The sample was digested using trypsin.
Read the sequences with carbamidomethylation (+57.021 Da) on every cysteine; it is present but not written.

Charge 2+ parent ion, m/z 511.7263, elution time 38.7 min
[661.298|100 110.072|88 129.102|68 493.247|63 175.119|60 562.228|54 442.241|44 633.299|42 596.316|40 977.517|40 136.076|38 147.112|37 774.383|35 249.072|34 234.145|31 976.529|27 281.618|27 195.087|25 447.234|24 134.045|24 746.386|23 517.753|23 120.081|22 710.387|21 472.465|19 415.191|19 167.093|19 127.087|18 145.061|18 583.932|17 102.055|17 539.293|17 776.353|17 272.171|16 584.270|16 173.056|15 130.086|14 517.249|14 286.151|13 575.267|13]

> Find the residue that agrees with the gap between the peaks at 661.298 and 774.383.
The spacing of 113.085 matches leucine or isoleucine (L/I), whose residue mass is 113.084.

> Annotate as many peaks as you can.
134.045: y1
249.072: y2
286.151: b2
415.191: b3
562.228: b4
281.618: b4²⁺
661.298: b5
774.383: b6
710.387: b6-CH4SO
633.299: a5
746.386: a6
102.055: imm(E)

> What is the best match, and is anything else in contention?
REEM[Oxidation]VLDD
P(correct): 99%

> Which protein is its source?
Sarcoplasmic/endoplasmic reticulum calcium ATPase 1 (Atp2a1, Q8R429), residues 573 to 580.

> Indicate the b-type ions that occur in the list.
b2, b3, b4, b5 and b6.

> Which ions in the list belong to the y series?
y1 and y2.

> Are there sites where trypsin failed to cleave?
It contains 1, located after R1.